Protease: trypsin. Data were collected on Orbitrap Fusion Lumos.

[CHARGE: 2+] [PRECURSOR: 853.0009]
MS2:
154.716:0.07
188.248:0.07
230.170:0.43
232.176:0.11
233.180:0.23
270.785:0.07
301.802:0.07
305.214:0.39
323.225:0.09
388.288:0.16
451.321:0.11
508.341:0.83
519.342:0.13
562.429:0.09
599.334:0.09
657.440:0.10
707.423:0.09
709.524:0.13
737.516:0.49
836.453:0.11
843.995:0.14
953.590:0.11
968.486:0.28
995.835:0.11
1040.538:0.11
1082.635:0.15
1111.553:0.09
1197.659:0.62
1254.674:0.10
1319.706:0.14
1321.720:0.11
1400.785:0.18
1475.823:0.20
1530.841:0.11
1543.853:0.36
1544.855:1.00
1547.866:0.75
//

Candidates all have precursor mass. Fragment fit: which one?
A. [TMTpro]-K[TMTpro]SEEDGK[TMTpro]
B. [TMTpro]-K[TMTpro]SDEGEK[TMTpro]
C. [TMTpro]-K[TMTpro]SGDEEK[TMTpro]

A: [TMTpro]-K[TMTpro]SEEDGK[TMTpro].

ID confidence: 0.95
Labelled peaks:
451.321: y1
508.341: y2
968.486: y6
737.516: b1
953.590: b3
1082.635: b4
1197.659: b5
599.334: b5^2+
1254.674: b6
709.524: a1
843.995: parent-18^2+
305.214: tag ion